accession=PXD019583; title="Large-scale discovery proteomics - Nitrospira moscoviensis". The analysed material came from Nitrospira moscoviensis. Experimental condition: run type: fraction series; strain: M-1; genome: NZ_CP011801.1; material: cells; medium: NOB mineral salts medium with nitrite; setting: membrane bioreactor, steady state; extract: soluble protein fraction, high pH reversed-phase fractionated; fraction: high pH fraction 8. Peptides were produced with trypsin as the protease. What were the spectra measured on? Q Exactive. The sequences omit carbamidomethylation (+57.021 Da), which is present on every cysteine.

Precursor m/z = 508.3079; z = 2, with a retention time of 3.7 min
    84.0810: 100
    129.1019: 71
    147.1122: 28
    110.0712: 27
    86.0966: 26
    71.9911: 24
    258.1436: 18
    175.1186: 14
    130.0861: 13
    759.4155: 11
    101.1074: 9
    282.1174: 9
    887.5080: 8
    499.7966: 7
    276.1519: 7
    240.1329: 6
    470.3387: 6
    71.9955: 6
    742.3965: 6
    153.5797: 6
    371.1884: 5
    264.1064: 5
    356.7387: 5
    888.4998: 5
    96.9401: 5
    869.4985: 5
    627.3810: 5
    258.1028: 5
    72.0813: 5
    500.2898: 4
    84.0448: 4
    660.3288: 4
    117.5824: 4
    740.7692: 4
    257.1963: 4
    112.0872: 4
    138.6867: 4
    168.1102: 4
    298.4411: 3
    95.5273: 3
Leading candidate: KKQELIEK
Confidence in the match: high, 99%
Alternative assignments: none close
Modified residues: none | Chemical formula: C45H82N12O14 | Monoisotopic mass: 1014.6073 Da | Precursor mass error: -6.0 ppm | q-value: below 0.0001 | Source protein: 2-oxoglutarate:ferredoxin oxidoreductase, gamma subunit (forC, A0A0K2G856) | Neutral mass: 1014.601 Da | Order not fixed by the main ion series: Q3-L5
Peak annotations:
mz,ion
147.1122,y1+
276.1519,y2+
759.4155,y6+
887.5080,y7+
257.1963,b2+
627.3810,b5+
869.4985,b7+
129.1019,y1-H2O+
130.0861,y1-NH3+
258.1436,y2-H2O+
742.3965,y6-NH3+
101.1074,a1+
499.7966,p-NH3++
371.1884,int QEL
84.0448,immonium E-H2O
84.0810,immonium K-NH3
86.0966,immonium L/I